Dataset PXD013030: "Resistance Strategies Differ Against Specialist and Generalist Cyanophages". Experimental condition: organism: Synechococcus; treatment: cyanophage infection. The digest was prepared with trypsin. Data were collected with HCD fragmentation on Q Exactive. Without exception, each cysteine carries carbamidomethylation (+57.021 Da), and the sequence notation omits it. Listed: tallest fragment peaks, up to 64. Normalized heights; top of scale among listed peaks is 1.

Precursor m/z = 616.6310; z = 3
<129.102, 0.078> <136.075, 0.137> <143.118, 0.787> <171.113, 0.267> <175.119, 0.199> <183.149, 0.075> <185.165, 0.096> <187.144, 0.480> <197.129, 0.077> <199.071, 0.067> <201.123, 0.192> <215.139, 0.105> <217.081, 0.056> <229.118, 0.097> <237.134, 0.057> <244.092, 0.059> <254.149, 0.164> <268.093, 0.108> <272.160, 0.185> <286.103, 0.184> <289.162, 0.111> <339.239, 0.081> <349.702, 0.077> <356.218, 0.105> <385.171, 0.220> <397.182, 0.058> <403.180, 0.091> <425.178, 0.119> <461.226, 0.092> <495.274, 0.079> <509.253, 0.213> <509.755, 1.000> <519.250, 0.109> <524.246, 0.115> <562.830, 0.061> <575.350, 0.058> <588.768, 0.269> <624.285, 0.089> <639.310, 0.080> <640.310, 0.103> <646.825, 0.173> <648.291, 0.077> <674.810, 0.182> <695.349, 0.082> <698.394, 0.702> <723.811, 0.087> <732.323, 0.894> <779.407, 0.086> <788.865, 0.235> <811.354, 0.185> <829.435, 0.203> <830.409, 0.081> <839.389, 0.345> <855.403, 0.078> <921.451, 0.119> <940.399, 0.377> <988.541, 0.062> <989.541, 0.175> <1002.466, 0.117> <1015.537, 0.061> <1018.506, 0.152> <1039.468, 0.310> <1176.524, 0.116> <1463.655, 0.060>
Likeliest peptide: GITIN[+0.9840]TAHVEYETENR
Reliability: 99%
PTMs: deamidation on N5
Chemical formula: C78H122N22O30
Explained intensity: 56%
Bonds covered: 13 of 15
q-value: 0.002
Precursor neutral mass: 1846.871 Da
Assigned peaks:
732.323,y12++
143.118,a2
187.144,IT-CO internal
940.399,y7
839.389,y14++
1039.468,y8
588.768,y9++
171.113,b2
788.865,y13++
175.119,y1
201.123,IN[+0.9840]-CO internal
272.160,b3
811.354,y6
674.810,y11++
254.149,b3-H2O
136.075,imm. Y
425.178,N[+0.9840]TAH internal
1176.524,y9
289.162,y2
519.250,y4
215.139,IT internal
229.118,IN[+0.9840] internal
624.285,y10++
723.811,y12-NH3++
197.129,IT-H2O internal
648.291,y5
199.071,N[+0.9840]T-H2O internal
244.092,EN internal
237.134,HV internal
217.081,N[+0.9840]T internal